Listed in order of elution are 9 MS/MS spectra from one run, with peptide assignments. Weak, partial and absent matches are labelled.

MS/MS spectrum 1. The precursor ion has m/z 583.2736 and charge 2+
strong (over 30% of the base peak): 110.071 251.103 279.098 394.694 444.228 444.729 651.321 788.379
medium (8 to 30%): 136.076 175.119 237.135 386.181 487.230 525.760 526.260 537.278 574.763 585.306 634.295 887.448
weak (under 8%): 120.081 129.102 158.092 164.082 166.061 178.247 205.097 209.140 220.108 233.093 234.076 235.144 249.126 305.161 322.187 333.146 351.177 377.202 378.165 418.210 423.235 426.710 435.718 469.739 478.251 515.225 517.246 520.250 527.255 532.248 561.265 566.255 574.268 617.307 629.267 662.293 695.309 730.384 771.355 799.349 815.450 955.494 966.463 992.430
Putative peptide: N[Deamidated]YVHNNTFR [high]
PTMs: deamidation on N1
Chemical formula: C51H72N16O16
Theoretical neutral mass: 1164.5312 Da
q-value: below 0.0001
Residues whose order the peaks leave open: none
Ion assignments: 175.119: y1, 322.187: y2, 423.235: y3, 537.278: y4, 651.321: y5, 788.379: y6, 394.694: y6^2, 887.448: y7, 444.228: y7^2, 525.760: y8^2, 279.098: b2, 378.165: b3, 515.225: b4, 629.267: b5, 158.092: y1-17, 305.161: y2-17, 520.250: y4-17, 634.295: y5-17, 771.355: y6-17, 386.181: y6-17^2, 435.718: y7-17^2, 517.246: y8-17^2, 251.103: a2, 487.230: a4, 574.268: prec-18^2, 574.763: prec-17^2, 209.140: int VH-28, 237.135: int VH, 351.177: int VHN, 110.071: imm(H), 120.081: imm(F), 136.076: imm(Y), 444.729: y7^2+i, 526.260: y8^2+i

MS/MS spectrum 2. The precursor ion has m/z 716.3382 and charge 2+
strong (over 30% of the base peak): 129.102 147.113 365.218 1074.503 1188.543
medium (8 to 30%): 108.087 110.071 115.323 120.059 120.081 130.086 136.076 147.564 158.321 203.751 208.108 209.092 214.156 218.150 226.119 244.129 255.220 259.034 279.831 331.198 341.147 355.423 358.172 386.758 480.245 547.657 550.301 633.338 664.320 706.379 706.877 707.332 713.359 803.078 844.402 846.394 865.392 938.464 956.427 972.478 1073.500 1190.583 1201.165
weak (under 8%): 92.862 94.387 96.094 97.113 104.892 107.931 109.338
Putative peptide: DKNTQMYANFAK at M+1 [medium]; or DKN[Deamidated]TQMYANFAK [very low]; or DKNTQ[Deamidated]MYANFAK [very low]
Ion assignments (best match): 147.113: y1, 218.150: y2, 365.218: y3, 550.301: y5, 713.359: y6, 844.402: y7, 1073.500: y9, 244.129: b2, 358.172: b3, 129.102: y1-18, 130.086: y1-17, 226.119: b2-18, 341.147: b3-17, 707.332: prec-17^2, 120.081: imm(F), 136.076: imm(Y), 1074.503: y9+i

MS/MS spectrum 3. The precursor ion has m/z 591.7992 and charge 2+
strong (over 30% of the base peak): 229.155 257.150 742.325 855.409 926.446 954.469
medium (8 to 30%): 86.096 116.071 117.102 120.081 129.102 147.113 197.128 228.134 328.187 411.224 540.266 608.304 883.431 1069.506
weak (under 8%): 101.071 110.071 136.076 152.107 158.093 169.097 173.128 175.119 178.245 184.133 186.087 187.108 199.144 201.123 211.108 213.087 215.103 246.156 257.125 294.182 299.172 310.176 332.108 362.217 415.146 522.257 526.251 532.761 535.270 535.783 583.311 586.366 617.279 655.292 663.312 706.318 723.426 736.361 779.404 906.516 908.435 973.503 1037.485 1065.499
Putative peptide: LE[Methyl]ALSDETYK [fairly high]
PTMs: methylation on E2
Chemical formula: C52H83N11O20
Theoretical neutral mass: 1181.5816 Da
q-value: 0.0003
Residues whose order the peaks leave open: none
Ion assignments: 147.113: y1, 310.176: y2, 411.224: y3, 540.266: y4, 655.292: y5, 742.325: y6, 855.409: y7, 926.446: y8, 1069.506: y9, 257.150: b2, 328.187: b3, 129.102: y1-18, 522.257: y4-18, 908.435: y8-18, 526.251: y9-18^2, 229.155: a2, 173.128: int LS-28, 187.108: int E[Methyl]A-28, 201.123: int LS, 215.103: int E[Methyl]A, 332.108: int SDE, 86.096: imm(L/I), 136.076: imm(Y)

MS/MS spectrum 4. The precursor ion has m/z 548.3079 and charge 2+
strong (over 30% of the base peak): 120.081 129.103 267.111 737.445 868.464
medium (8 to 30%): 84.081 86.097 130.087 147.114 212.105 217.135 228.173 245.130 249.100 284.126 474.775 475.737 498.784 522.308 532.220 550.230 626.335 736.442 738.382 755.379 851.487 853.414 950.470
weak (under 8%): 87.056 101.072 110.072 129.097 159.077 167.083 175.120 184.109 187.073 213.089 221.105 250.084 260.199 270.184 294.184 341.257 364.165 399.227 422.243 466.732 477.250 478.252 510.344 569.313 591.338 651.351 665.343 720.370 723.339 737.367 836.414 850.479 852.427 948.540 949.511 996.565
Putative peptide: unassigned

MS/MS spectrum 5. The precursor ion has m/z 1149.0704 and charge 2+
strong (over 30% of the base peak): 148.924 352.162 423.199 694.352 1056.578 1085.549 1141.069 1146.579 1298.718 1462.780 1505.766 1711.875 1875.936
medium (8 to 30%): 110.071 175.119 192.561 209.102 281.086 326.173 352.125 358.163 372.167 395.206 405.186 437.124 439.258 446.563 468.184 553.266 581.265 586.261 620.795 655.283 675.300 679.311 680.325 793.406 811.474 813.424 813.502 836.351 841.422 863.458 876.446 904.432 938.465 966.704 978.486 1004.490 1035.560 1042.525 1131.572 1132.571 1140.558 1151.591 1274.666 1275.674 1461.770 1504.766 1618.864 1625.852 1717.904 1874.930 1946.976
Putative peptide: VDHAYSYYGK[Carbamidomethyl]NENVAQLLR [low]
Ion assignments: 175.119: y1, 1056.578: y9, 1298.718: y11, 1461.770: y12, 1711.875: y14, 1874.930: y15, 352.162: b3, 423.199: b4, 586.261: b5, 836.351: b7, 405.186: b4-18, 655.283: b6-18, 395.206: a4, 1140.558: prec-17^2, 372.167: int HAY, 110.071: imm(H), 1141.069: prec-17^2+i

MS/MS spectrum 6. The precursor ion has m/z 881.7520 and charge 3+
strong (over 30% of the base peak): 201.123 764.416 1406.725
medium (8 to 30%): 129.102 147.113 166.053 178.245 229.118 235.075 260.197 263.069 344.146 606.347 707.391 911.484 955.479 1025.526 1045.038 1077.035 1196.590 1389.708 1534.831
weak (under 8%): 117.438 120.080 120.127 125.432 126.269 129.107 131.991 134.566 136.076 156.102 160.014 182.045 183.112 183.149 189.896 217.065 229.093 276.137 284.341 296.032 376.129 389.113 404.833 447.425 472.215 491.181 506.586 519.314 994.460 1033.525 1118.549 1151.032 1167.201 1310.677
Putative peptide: no confident match

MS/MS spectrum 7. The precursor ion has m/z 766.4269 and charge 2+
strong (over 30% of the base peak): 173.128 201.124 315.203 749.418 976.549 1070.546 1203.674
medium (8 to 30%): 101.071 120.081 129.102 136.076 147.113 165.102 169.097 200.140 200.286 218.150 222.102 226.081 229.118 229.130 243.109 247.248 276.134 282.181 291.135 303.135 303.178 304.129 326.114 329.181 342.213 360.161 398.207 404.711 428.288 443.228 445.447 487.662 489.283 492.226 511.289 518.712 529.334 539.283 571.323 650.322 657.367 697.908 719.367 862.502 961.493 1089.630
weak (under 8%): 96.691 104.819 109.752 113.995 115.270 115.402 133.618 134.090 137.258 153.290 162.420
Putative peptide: SLQNINLGYTLPAK [high]
PTMs: none
Chemical formula: C69H114N18O21
Theoretical neutral mass: 1530.8406 Da
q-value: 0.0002
Residues whose order the peaks leave open: S1-L2, G8-Y9
Ion assignments: 147.113: y1, 218.150: y2, 315.203: y3, 428.288: y4, 529.334: y5, 749.418: y7, 862.502: y8, 976.549: y9, 1089.630: y10, 1203.674: y11, 201.124: b2, 329.181: b3, 443.228: b4, 129.102: y1-18, 200.140: y2-18, 657.367: y12-18^2, 539.283: b5-17, 173.128: a2, 169.097: int PA, 243.109: int QN, 282.181: int LPA, 101.071: imm(Q), 136.076: imm(Y)

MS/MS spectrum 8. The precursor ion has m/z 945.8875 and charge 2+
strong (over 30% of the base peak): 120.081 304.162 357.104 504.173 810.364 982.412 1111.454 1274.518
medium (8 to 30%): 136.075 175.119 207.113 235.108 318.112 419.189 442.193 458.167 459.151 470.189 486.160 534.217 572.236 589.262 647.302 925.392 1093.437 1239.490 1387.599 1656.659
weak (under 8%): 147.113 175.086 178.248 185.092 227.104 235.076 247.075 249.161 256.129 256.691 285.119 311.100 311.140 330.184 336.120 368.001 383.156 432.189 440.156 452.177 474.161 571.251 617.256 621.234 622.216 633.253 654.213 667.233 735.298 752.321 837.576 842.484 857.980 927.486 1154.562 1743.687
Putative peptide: FSN[Ammonia-loss]GDIYEGDYLDDER [medium]
Ion assignments: 175.119: y1, 304.162: y2, 419.189: y3, 534.217: y4, 647.302: y5, 810.364: y6, 925.392: y7, 982.412: y8, 1111.454: y9, 1274.518: y10, 1387.599: y11, 1656.659: y14, 1743.687: y15, 235.108: b2, 504.173: b5, 617.256: b6, 1093.437: y9-18, 486.160: b5-18, 207.113: a2, 589.262: a6, 336.120: int GDY, 357.104: int SN[Ammonia-loss]GD, 383.156: int N[Ammonia-loss]GDI, 120.081: imm(F), 136.075: imm(Y)

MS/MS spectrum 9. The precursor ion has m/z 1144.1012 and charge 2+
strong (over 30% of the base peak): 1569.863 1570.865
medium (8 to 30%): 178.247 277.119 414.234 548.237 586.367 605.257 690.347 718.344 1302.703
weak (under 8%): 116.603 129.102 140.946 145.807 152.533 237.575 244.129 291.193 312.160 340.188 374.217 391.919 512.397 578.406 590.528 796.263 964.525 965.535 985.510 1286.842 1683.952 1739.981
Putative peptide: [Delta:H(2)C(2)]-DYKDGIPGLPLEYVDIVAQR [very low]
Ion assignments: 374.217: y3, 586.367: y5, 1302.703: y11, 1569.863: y14, 1739.981: y16, 548.237: b4, 605.257: b5, 718.344: b6, 985.510: b9, 277.119: a2, 690.347: a6, 244.129: int KD, 340.188: int PLE, 414.234: int KDGI, 1570.865: y14+i

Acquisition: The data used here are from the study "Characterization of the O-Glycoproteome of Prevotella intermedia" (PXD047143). Sampled organism(s): Prevotella intermedia ATCC 25611 = DSM 20706. The protein sample was treated with trypsin for digestion. Which instrument? Orbitrap Fusion Lumos.